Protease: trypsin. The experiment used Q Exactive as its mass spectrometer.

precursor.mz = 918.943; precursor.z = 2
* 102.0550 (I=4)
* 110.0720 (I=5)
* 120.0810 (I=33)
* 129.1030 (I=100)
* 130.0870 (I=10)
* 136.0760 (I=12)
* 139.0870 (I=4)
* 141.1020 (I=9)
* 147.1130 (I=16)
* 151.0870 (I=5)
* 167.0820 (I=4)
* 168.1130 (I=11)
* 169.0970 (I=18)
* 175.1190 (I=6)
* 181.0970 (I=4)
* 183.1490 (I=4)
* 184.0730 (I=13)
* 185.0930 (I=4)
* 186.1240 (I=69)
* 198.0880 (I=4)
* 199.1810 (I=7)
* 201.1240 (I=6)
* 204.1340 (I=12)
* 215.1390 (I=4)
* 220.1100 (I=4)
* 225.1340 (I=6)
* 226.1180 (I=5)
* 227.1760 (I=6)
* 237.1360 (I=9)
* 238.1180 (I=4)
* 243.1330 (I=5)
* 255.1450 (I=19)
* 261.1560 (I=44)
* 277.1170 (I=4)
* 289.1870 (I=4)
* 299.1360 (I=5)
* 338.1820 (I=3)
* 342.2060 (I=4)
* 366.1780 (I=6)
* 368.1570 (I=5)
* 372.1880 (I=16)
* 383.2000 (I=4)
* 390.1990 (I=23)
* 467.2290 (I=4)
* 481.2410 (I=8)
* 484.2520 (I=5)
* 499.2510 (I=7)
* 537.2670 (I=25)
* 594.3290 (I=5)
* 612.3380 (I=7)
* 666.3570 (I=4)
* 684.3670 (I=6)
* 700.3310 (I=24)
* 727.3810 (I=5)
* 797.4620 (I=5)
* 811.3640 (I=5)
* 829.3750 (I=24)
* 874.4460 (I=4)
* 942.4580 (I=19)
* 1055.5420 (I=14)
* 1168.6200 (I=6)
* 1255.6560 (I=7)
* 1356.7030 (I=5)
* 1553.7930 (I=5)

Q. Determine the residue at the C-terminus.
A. That is lysine (K).

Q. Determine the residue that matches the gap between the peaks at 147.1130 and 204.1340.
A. The gap is 57.0210, which matches glycine (G), residue mass 57.0215.

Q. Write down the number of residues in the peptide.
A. Residue count: 16.

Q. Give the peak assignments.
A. 129.1030: y1-H2O+, 186.1240: b2+, 261.1560: y3+, 120.0810: F immonium, 537.2670: y5+, 829.3750: y7+, 700.3310: y6+, 390.1990: y4+, 255.1450: b3-H3PO4+, 942.4580: y8+, 169.0970: b2-NH3+, 147.1130: y1+, 372.1880: y4-H2O+, 1055.5420: y9+, 136.0760: Y immonium, 204.1340: y2+, 168.1130: b2-H2O+, 130.0870: y1-NH3+, 1255.6560: y11+, 199.1810: LL-CO internal, 227.1760: LL internal, 201.1240: SL internal, 684.3670: b7-H3PO4+, 1168.6200: y10+, 1356.7030: y12+, 243.1330: IE internal, 484.2520: b5-H3PO4+, 1553.7930: y14-H3PO4+, 811.3640: y7-H2O+, 102.0550: E immonium, 277.1170: FE internal, 215.1390: IE-CO internal, 383.2000: b4-H3PO4+

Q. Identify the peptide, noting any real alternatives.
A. GKS[Phospho]QTSLLIEYFEGGK (highly likely)

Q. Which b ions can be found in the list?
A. b2.

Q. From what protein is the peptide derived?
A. Dim2-associated protein 1 (dap-1, V5IMT0), residues 57 to 72.

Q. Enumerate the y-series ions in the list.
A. y1, y2, y3, y4, y5, y6, y7, y8, y9, y10, y11 and y12.

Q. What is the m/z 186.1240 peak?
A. m/z 186.1240 is due to b2+, that is, the first 2 residues (GK), charge 1+.